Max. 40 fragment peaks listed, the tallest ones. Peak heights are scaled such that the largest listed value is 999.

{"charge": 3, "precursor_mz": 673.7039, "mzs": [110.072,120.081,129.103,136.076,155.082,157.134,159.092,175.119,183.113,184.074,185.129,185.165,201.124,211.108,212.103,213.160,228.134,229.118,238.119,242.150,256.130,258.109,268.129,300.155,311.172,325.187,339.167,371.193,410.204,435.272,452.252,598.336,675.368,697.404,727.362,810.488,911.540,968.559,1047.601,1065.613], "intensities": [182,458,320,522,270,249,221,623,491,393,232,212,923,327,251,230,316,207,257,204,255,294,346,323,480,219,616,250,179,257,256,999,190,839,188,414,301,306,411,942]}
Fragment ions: {"175.12": "y1 +R", "435.27": "y3 +FI", "598.34": "y4 +Y", "697.40": "y5 +V", "810.49": "y6 +L", "911.54": "y7 +T", "968.56": "y8 +G", "1065.61": "y9 +P", "229.12": "b2 +EV", "727.36": "b8", "1047.60": "y9-H2O", "211.11": "b2-H2O", "268.13": "b3-H2O", "339.17": "b4-H2O", "452.25": "b5-H2O", "201.12": "a2", "155.08": "int. PG", "157.13": "int. AL-CO", "185.13": "int. AL", "185.17": "int. LV-CO", "212.10": "int. NP", "213.16": "int. LV", "228.13": "int. IN", "238.12": "int. PGT-H2O", "242.15": "int. GAL", "256.13": "int. PGT", "258.11": "int. ADA", "300.16": "int. LAD", "325.19": "int. INP", "371.19": "int. ALAD", "120.08": "Imm-F", "136.08": "Imm-Y"}
Peptide call: EVGALADAINPGTLVYFIR
ID confidence: high, 99%
Also possible: none
Theoretical neutral mass: 2018.0837 Da | Error: +3.1 ppm | Matched intensity: 84% | Cleavages seen: 10 of 18 | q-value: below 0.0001 | Protein match: Palmitoyl-protein thioesterase 1 (NCU06530, Q7S897) | Protein positions: 58-76 | Taxon: Neurospora crassa | Precursor neutral mass: 2018.090 Da | Order taken from the database: E1-V2, G3-A8, I9-N10, F17-I18

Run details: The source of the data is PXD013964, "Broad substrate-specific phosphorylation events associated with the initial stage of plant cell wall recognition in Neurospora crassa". The sample under study is from Neurospora crassa. Conditions of this sample: strain: FGSC 2489; genotype: wild type; medium: Vogel's salts, pre-grown on 2% sucrose; treatment: D-galacturonic acid + L-rhamnose; dose: 1 mM each; time: 2 minute. Enzyme used for proteolysis: trypsin. Acquired on Q Exactive.